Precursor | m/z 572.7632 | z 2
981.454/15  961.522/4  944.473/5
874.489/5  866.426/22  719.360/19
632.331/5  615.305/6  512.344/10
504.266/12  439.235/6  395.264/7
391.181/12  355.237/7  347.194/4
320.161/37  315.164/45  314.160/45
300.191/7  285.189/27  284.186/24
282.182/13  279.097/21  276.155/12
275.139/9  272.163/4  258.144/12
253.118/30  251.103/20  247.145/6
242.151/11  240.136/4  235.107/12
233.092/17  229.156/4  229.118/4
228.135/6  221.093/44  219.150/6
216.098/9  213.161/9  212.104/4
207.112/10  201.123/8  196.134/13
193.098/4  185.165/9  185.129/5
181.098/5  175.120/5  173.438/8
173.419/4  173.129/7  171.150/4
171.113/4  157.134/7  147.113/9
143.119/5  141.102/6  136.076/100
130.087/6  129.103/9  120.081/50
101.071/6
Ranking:
1) YDFSQLDEK [99%]
Elemental formula: C51H73N11O19 | Error: +3.0 ppm | Precursor neutral mass: 1143.512 Da | Termini: one end was not made by the enzyme
Peak assignments: 101.071: imm. Q, 120.081: imm. F, 129.103: y1-H2O, 130.087: y1-NH3, 136.076: imm. Y, 147.113: y1, 251.103: a2, 258.144: y2-H2O, 276.155: y2, 279.097: b2, 391.181: y3, 504.266: y4, 632.331: y5, 719.360: y6, 866.426: y7, 981.454: y8

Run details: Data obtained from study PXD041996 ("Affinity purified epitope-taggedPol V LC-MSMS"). In terms of species, the sample is from Arabidopsis thaliana. Recorded for this sample: strain: T87 cell line; material: cultured cells; genotype: stably expressing 3xFLAG-10xHis-NRPE1 and GFP; extract: anti-FLAG affinity purified Pol V complex; medium: JPL3 medium. The digesting enzyme was trypsin. Spectra were recorded on Q Exactive using HCD fragmentation.